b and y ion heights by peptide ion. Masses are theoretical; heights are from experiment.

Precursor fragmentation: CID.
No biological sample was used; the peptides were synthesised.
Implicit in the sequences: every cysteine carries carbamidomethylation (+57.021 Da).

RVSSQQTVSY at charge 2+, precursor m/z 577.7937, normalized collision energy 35
182.0812 88 y1
256.1768 10 b2
269.1132 612 y2
343.2088 13 b3
368.1816 32 y3
394.2065 33 b7²⁺
430.2408 25 b4
443.7407 173 b8²⁺
469.2293 108 y4
487.2567 445 b9²⁺
558.2994 35 b5
597.2878 24 y5
686.3580 69 b6
725.3464 5 y6
787.4057 87 b7
812.3785 9 y7
886.4741 999 b8
899.4105 8 y8
973.5061 121 b9

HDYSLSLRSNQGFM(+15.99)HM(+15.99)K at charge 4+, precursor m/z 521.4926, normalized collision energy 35
147.1128 4 y1
193.4190 4 y4³⁺
216.1072 20 y3²⁺
242.4418 5 y5³⁺
252.0979 25 b4²⁺
253.0931 166 b2
261.4490 45 y6³⁺
289.6249 29 y4²⁺
294.1482 206 y2
304.1352 12 y7³⁺
342.1495 12 y8³⁺
352.1559 44 b6²⁺
363.1591 82 y5²⁺
371.1602 12 y9³⁺
391.6698 186 y6²⁺
391.8597 186 b10³⁺
416.1565 58 b3
423.1939 39 y10³⁺
431.2071 156 y3
434.5460 191 b11³⁺
453.5531 112 b12³⁺
455.6991 30 y7²⁺
460.8885 29 y11³⁺
486.7485 153 b8²⁺
489.8992 479 y12³⁺
503.1885 371 b4
512.7206 688 y8²⁺
527.5939 40 y13³⁺
530.2645 20 b9²⁺
556.6046 101 y14³⁺
578.2425 304 y4
587.2860 624 b10²⁺
597.2740 480 b15³⁺
610.9590 326 y15³⁺
616.2725 173 b5
634.2872 89 y10²⁺
646.2858 312 b16³⁺
649.3013 390 y16³⁺
651.3153 395 b11²⁺
679.8260 999 b12²⁺
690.8292 92 y11²⁺
703.3046 121 b6
725.3109 220 y5
734.3452 355 y12²⁺
753.3602 191 b13²⁺
782.3324 192 y6
790.8872 87 y13²⁺
816.3887 14 b7
826.8779 106 b14²⁺
834.4033 176 y14²⁺
895.4073 19 b15²⁺
910.3910 11 y7
972.4897 1 b8
973.4484 6 y16²⁺
1024.4338 2 y8
1059.5217 1 b9
1173.5647 3 b10
1358.6448 3 b12

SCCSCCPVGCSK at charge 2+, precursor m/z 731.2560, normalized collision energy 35
234.1448 90 y2
248.0699 114 b2
324.1627 9 y6²⁺
394.1755 156 y3
404.1780 92 y7²⁺
408.1006 93 b3
451.1969 832 y4
484.1934 79 y8²⁺
495.1326 32 b4
527.7094 9 y9²⁺
550.2654 111 y5
607.7247 473 y10²⁺
647.3181 999 y6
655.1633 227 b5
687.7400 238 y11²⁺
807.3488 625 y7
815.1939 177 b6
912.2467 240 b7
967.3794 402 y8
1011.3151 811 b8
1054.4115 625 y9
1068.3365 30 b9
1214.4421 531 y10
1228.3672 227 b10
1315.3993 95 b11

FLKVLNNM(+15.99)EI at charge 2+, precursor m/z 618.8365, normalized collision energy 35
261.1445 134 y2
261.1598 134 b2
301.2072 3 b5²⁺
358.2287 11 b6²⁺
389.2547 136 b3
408.1799 94 y3
415.2502 6 b7²⁺
488.3231 287 b4
522.2228 273 y4
553.2892 819 b9²⁺
601.4072 999 b5
636.2657 417 y5
715.4501 197 b6
749.3498 117 y6
829.4930 48 b7
848.4182 386 y7
976.5132 414 y8
976.5284 414 b8
1089.5973 28 y9
1105.5710 71 b9

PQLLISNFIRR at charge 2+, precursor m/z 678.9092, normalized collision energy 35
226.1186 728 b2
331.2201 47 y2
339.2027 999 b3
353.2114 5 y5²⁺
396.7274 18 y6²⁺
444.3041 46 y3
452.2867 624 b4
453.2694 94 y7²⁺
509.8115 97 y8²⁺
565.3708 215 b5
566.3535 477 y9²⁺
591.3726 186 y4
591.8533 186 b10²⁺
630.3828 385 y10²⁺
652.4028 263 b6
705.4155 99 y5
766.4457 47 b7
792.4475 380 y6
905.5316 284 y7
913.5142 73 b8
1018.6156 143 y8
1026.5983 35 b9
1131.6997 150 y9
1182.6993 965 b10
1259.7583 11 y10

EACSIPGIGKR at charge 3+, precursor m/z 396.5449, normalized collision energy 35
175.1190 4 y1
180.6213 7 y3²⁺
201.0870 11 b2
237.1634 1 y4²⁺
265.6741 13 y5²⁺
303.2139 1 y2
314.2005 631 y6²⁺
360.2354 4 y3
361.1176 8 b3
370.7425 256 y7²⁺
414.2585 999 y8²⁺
448.1497 3 b4
473.3195 2 y4
494.2738 85 y9²⁺
507.2579 1 b10²⁺
529.7924 7 y10²⁺
530.3409 6 y5
561.2337 2 b5
627.3937 7 y6
740.4777 1 y7